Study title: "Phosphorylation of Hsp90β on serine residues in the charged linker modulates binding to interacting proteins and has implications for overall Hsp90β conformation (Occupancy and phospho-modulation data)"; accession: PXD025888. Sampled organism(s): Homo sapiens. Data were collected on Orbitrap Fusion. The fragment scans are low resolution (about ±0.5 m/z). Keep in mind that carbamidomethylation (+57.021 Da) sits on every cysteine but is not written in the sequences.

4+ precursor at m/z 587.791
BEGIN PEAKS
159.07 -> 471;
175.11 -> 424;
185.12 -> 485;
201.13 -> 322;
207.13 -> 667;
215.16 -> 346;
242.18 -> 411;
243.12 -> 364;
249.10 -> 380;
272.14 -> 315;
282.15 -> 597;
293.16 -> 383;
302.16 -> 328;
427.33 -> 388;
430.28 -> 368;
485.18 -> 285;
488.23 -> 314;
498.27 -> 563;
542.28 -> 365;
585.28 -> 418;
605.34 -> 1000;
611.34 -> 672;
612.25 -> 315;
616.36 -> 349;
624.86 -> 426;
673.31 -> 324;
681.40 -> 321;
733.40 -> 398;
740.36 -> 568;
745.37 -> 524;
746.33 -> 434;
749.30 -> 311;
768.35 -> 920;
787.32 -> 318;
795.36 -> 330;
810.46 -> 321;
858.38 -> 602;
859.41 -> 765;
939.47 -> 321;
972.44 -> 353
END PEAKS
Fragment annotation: 185.12: y1, 427.33: y3, 498.27: y4, 611.34: y5, 740.36: y6, 624.86: y10++, 681.40: y11++, 207.13: b3++, 542.28: b4, 673.31: b5, 787.32: b6, 858.38: b7, 485.18: b8-H2O++, 612.25: y5 13C
Best match: K(+8)FEEMNAELEENK(+8)ELAQNR(+10)
Estimated confidence: 99%
PTMs: a heavy SILAC label on K1, a heavy SILAC label on K13 and a heavy SILAC label on R19; Calculated monoisotopic mass: 2347.1324 Da; Share of listed intensity explained: 35%; Organism: Homo sapiens; Observed mass: 2347.135 Da; Order taken from the database: K1-E3, E10-K13, Q17-N18